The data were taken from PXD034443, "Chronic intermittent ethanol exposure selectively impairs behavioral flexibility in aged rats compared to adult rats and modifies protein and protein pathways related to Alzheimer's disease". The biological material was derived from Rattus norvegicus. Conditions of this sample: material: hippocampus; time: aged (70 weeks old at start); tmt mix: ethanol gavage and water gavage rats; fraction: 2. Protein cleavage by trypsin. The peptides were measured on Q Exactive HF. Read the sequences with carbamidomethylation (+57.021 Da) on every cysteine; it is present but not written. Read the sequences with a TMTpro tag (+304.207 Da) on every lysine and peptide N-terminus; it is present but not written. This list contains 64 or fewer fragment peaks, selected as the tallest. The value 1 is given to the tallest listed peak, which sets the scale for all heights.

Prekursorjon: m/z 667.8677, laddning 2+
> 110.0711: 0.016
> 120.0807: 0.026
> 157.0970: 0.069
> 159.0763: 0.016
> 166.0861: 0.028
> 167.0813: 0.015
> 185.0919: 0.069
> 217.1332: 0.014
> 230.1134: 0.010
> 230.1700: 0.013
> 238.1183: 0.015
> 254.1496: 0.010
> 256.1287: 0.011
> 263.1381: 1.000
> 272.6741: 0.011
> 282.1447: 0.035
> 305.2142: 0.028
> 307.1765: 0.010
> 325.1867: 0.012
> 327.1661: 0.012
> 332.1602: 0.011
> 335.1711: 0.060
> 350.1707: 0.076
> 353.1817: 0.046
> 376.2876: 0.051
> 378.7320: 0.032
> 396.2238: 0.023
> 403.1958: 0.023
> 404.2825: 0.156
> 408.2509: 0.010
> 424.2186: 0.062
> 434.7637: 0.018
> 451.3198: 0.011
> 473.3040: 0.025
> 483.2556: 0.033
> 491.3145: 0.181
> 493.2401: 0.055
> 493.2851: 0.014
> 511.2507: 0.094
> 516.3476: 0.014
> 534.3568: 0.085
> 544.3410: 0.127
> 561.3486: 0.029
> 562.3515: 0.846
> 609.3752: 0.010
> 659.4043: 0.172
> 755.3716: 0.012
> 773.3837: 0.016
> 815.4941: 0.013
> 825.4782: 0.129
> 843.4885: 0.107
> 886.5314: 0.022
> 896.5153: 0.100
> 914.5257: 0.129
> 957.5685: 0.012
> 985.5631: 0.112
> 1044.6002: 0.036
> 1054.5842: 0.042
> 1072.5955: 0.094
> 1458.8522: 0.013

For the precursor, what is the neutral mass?
Applying (m/z − 1.00728) × 2 yields 1333.721 Da.

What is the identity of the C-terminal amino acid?
Phenylalanine [F].

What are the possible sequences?
VSAPPSAASPF [confident]

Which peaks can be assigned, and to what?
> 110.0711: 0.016 [?]
> 120.0807: 0.026 [immonium F]
> 157.0970: 0.069 [internal PS-CO]
> 159.0763: 0.016 [internal SA]
> 166.0861: 0.028 [y1]
> 167.0813: 0.015 [internal PS-H2O]
> 185.0919: 0.069 [internal PS]
> 217.1332: 0.014 [?]
> 230.1134: 0.010 [internal SAA]
> 230.1700: 0.013 [?]
> 238.1183: 0.015 [internal SAP-H2O]
> 254.1496: 0.010 [?]
> 256.1287: 0.011 [internal SAP]
> 263.1381: 1.000 [y2]
> 272.6741: 0.011 [?]
> 282.1447: 0.035 [internal PPS]
> 305.2142: 0.028 [whole tag]
> 307.1765: 0.010 [?]
> 325.1867: 0.012 [?]
> 327.1661: 0.012 [internal PSAA]
> 332.1602: 0.011 [y3-H2O]
> 335.1711: 0.060 [?]
> 350.1707: 0.076 [y3]
> 353.1817: 0.046 [internal SAPP]
> 376.2876: 0.051 [a1]
> 378.7320: 0.032 [?]
> 396.2238: 0.023 [?]
> 403.1958: 0.023 [y4-H2O]
> 404.2825: 0.156 [b1]
> 408.2509: 0.010 [?]
> 424.2186: 0.062 [internal PPSAA]
> 434.7637: 0.018 [?]
> 451.3198: 0.011 [?]
> 473.3040: 0.025 [b2-H2O]
> 483.2556: 0.033 [?]
> 491.3145: 0.181 [b2]
> 493.2401: 0.055 [?]
> 493.2851: 0.014 [?]
> 511.2507: 0.094 [internal PPSAAS]
> 516.3476: 0.014 [?]
> 534.3568: 0.085 [a3]
> 544.3410: 0.127 [b3-H2O]
> 561.3486: 0.029 [?]
> 562.3515: 0.846 [b3]
> 609.3752: 0.010 [?]
> 659.4043: 0.172 [b4]
> 755.3716: 0.012 [y8-H2O]
> 773.3837: 0.016 [y8]
> 815.4941: 0.013 [a6]
> 825.4782: 0.129 [b6-H2O]
> 843.4885: 0.107 [b6]
> 886.5314: 0.022 [a7]
> 896.5153: 0.100 [b7-H2O]
> 914.5257: 0.129 [b7]
> 957.5685: 0.012 [a8]
> 985.5631: 0.112 [b8]
> 1044.6002: 0.036 [a9]
> 1054.5842: 0.042 [b9-H2O]
> 1072.5955: 0.094 [b9]
> 1458.8522: 0.013 [?]

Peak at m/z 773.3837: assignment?
The signal at m/z 773.3837 is annotated y8: the last 8 residues (PPSAASPF), charge 1+.

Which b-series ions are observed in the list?
b1, b2, b3, b4, b6, b7, b8 and b9.

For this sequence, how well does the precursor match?
The calculated value is m/z 667.8674, and the resulting error is +0.4 ppm.